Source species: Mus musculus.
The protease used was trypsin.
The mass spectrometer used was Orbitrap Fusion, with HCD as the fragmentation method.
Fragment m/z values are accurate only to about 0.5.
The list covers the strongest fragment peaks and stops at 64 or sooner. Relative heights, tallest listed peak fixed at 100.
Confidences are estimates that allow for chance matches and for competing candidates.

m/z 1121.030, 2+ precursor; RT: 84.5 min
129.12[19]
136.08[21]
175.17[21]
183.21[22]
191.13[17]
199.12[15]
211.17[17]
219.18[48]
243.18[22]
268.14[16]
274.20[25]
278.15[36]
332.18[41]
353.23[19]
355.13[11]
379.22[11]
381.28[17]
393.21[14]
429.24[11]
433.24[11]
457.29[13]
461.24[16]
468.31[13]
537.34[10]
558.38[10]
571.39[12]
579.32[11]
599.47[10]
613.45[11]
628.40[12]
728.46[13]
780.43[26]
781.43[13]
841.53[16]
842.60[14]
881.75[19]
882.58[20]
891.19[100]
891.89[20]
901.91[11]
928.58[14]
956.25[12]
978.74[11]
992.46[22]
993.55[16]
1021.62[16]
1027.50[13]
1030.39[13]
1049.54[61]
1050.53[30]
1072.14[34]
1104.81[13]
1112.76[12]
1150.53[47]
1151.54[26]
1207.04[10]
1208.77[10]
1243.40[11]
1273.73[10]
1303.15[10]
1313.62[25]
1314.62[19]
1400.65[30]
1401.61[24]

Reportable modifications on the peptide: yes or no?
None.

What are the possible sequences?
AFLEPLGLSYTGPDNSSVDCR
Est. probability: 99%
Alternatives: none close

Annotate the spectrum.
175.17: y1, 278.15: y2, 393.21: y3, 579.32: y5, 780.43: y7, 992.46: y9, 1049.54: y10, 1150.53: y11, 1313.62: y12, 1400.65: y13, 891.19: y17++, 219.18: b2, 332.18: b3, 461.24: b4, 558.38: b5, 728.46: b7, 841.53: b8, 928.58: b9, 191.13: a2, 433.24: a4, 136.08: immonium Y, 781.43: y7 isotope, 993.55: y9 isotope, 1050.53: y10 isotope, 1151.54: y11 isotope, 1314.62: y12 isotope, 1401.61: y13 isotope

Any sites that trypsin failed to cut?
No.

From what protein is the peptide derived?
Leukocyte receptor cluster (LRC) member 8 (Leng8, D3YWS8), residues 772 to 792.